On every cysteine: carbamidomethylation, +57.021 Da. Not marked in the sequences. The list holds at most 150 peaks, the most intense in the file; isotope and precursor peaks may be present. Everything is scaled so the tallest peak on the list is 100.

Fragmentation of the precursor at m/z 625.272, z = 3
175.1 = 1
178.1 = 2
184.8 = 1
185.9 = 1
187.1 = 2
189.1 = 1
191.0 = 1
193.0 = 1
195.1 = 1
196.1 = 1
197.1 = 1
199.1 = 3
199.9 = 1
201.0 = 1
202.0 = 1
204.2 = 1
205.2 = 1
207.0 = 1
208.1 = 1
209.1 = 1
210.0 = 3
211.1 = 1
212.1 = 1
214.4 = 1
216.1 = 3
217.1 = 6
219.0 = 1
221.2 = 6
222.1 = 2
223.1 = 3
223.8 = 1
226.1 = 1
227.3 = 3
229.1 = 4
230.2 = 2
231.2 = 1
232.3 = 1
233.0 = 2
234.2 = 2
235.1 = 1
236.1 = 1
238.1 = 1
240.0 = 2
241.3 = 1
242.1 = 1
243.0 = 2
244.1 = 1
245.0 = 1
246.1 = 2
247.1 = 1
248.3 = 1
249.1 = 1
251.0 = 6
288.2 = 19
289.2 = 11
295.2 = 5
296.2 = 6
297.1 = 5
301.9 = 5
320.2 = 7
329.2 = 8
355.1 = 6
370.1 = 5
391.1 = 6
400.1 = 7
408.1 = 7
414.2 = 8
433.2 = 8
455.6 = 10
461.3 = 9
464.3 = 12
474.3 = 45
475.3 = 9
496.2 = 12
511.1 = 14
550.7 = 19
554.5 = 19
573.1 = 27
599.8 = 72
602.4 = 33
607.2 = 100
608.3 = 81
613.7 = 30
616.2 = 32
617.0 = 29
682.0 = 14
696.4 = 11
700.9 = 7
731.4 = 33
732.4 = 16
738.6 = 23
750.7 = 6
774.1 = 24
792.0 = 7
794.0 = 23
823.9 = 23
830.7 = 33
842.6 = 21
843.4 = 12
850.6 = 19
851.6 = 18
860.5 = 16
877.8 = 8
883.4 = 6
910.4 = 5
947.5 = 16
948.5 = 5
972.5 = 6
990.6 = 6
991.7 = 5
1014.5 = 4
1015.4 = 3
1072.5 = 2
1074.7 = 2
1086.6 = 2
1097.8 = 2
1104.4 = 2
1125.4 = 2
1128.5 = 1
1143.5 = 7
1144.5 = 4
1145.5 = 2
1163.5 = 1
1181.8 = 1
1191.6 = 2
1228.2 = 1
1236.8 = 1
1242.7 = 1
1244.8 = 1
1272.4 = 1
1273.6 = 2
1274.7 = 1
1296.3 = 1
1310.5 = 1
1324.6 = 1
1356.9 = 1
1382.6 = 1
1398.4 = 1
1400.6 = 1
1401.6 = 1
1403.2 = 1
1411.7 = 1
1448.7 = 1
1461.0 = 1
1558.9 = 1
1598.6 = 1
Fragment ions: 288.2 is y2+ +LR, 474.3 is y3+ +W, 602.4 is y4+ +Q, 301.9 is y4++, 731.4 is y5+ +E, 860.5 is y6+ +E, 947.5 is y7+ +S, 464.3 is b8++, 1014.5 is b9+ +S, 1143.5 is b10+ +E, 700.9 is b12++ +EQ, 794.0 is b13++ +W, 850.6 is b14++ +L, 1191.6 is y9-NH3+, 792.0 is y12-H2O++, 842.6 is y13-H2O++, 877.8 is y14-H2O++, 910.4 is b8-NH3+, 1125.4 is b10-H2O+, 475.3 is y3+ isotope, 732.4 is y5+ isotope, 948.5 is y7+ isotope, 1015.4 is b9+ isotope, 1144.5 is b10+ isotope
Best hit: TATYNDNM[Oxidation]SEEQWLR
Reliability: firm, 99%
PTMs: oxidation on M8
Chemical formula: C78H116N22O30S
Matched intensity: 28%
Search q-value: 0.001
Protein: Transcription regulatory protein SNF2 (SNF2, P22082)
Order not fixed by the main ion series: T1-M8

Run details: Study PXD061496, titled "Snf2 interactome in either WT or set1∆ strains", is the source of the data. This sample is of Saccharomyces cerevisiae origin. Recorded for this sample: material: Snf2-GFP affinity purification; extract: GFP nanobody pull-down, in-gel trypsin digest. Peptides were generated by digestion with trypsin. Source instrument: Orbitrap Fusion. Fragment tolerance: 0.5 m/z.